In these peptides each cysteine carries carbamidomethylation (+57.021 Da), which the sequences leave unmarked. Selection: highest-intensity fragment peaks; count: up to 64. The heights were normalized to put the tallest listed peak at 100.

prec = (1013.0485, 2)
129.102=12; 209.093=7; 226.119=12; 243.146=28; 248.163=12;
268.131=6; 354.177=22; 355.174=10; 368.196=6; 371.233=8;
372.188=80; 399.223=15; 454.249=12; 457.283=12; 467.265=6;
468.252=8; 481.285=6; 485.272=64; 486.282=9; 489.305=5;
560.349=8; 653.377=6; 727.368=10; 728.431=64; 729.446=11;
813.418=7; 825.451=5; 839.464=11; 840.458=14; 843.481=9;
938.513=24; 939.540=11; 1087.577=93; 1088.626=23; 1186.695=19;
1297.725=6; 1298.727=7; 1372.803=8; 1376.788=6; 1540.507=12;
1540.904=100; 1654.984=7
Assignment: NKEIPAWVPFDPAAQITK
Reliability: 90%
Chemical formula: C95H145N23O26 | Calculated monoisotopic mass: 2024.0731 Da | Precursor error: +4.6 ppm | Intensity explained: 58% | Protein match: Zinc-alpha-2-glycoprotein (AZGP1, P25311) | Location: 148-165 | Species: Homo sapiens | Precursor neutral mass: 2024.082 Da
Peak assignments: 129.10 y1-H2O; 226.12 b2-NH3; 243.15 b2; 248.16 y2; 354.18 b3-H2O; 368.20 int PAAQ; 372.19 b3; 454.25 int PAWV; 467.27 b4-H2O; 468.25 b4-NH3; 485.27 b4; 489.31 y4; 560.35 y5; 728.43 y7; 825.45 y8-H2O; 938.51 b8; 1087.58 y10

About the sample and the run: Organism(s): Homo sapiens. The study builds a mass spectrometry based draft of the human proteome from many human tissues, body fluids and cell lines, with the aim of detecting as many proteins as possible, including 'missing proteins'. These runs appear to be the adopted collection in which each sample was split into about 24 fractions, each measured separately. The fragmentation method was HCD.